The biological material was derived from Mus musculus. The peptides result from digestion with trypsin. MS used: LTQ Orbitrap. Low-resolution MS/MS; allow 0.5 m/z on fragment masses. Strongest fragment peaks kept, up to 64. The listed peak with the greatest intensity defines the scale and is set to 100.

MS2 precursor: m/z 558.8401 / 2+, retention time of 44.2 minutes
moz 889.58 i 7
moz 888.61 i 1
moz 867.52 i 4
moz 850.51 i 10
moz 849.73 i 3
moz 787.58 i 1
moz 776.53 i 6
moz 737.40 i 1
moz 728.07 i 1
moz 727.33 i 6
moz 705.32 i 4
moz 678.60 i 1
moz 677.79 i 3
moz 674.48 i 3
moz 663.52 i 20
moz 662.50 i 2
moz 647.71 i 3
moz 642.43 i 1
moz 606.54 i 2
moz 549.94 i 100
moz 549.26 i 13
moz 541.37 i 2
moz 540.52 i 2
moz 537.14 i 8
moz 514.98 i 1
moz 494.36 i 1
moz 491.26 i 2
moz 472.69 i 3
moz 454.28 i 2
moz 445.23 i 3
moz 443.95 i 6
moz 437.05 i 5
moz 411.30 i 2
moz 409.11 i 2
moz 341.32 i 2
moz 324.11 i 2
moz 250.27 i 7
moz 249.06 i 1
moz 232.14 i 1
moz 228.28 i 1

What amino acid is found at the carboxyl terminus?
Lysine, i.e. K.

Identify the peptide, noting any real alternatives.
QVLLGDQIPK[Label:13C(6)]
Probability: 99%

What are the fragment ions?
{"250.27": "y2+", "341.32": "b3+", "549.94": "parent-H2O++", "663.52": "y6+", "776.53": "y7+", "850.51": "b8-NH3+", "867.52": "b8+", "889.58": "y8+"}

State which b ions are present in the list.
b3 and b8.

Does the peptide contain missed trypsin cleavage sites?
Zero missed sites.

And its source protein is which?
Proteasome subunit beta type-6 (Psmb6, Q60692), residues 220 to 229.